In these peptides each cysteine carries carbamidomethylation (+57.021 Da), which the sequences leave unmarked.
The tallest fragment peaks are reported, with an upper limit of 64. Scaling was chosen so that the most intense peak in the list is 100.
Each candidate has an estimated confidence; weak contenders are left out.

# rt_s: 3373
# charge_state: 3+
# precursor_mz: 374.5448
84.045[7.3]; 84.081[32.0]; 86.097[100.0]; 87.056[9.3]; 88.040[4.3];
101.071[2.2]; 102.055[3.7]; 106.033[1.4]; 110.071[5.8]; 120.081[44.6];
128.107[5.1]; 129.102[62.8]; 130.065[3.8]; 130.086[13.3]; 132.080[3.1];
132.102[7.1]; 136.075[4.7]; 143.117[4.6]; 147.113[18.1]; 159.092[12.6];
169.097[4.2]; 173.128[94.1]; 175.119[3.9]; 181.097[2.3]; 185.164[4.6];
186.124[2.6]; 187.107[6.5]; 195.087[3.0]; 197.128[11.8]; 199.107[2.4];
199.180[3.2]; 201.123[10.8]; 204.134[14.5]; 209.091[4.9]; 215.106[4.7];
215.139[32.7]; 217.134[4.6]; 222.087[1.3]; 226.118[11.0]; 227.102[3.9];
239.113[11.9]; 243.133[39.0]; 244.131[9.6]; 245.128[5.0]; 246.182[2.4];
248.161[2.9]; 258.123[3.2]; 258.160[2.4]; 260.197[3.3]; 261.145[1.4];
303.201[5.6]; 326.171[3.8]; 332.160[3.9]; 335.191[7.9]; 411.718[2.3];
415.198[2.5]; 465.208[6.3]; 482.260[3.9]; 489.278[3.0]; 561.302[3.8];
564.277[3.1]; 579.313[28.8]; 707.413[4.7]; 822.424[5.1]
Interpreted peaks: 147.113: y1 | 248.161: y2 | 335.191: y3 | 482.260: y4 | 579.313: y5 | 707.413: y6 | 822.424: y7 | 411.718: y7 2+ | 201.123: b2 | 129.102: y1-H2O | 130.086: y1-NH3 | 159.092: y3-H2O 2+ | 561.302: y5-H2O | 173.128: a2 | 217.134: internal PF-CO | 244.131: internal DK | 245.128: internal PF | 332.160: internal PFS | 84.081: imm K-NH3 | 86.097: imm L/I | 88.040: imm D | 120.081: imm F
Best hit: SLVDKPFSTK (confident)
Calculated mass: 1120.6128 Da | Precursor error: -0.2 ppm | Share of listed intensity explained: 64% | Cleavages seen: 8 of 9 | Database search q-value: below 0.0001 | Order not fixed by the main ion series: S1-L2

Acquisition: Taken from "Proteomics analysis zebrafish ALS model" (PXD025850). This sample is of Danio rerio origin. The sample: material: whole larvae; time: 6 days post fertilization. The peptides result from digestion with trypsin. Run on Q Exactive.